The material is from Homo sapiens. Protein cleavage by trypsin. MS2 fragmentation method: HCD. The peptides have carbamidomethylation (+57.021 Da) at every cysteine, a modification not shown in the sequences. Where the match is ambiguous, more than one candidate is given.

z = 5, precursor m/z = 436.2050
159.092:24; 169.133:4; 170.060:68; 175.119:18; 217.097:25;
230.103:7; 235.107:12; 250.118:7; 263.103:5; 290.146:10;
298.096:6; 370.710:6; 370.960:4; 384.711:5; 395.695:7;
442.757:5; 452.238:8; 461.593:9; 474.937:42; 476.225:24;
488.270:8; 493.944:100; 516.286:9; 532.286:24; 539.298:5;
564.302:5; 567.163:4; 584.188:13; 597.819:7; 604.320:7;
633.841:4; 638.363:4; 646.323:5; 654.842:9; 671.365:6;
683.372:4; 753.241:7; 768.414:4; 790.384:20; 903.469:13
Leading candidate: WCHDNGVNYKIGEKWDR (0.99)
Calculated monoisotopic mass: 2175.9909 Da
Matched intensity: 31%
Protein: Fibronectin (FN1, P02751)
Location: 2341-2357
Taxon: Homo sapiens
Precursor neutral mass: 2175.989 Da
Peak annotations:
159.09 imm W
175.12 y1
230.10 y3-NH3++
290.15 y2
395.70 y6++
452.24 y7++
476.23 y3
516.29 y8++
597.82 y9++
604.32 y4
646.32 y10-NH3++
654.84 y10++
753.24 b6-NH3
790.38 y6
903.47 y7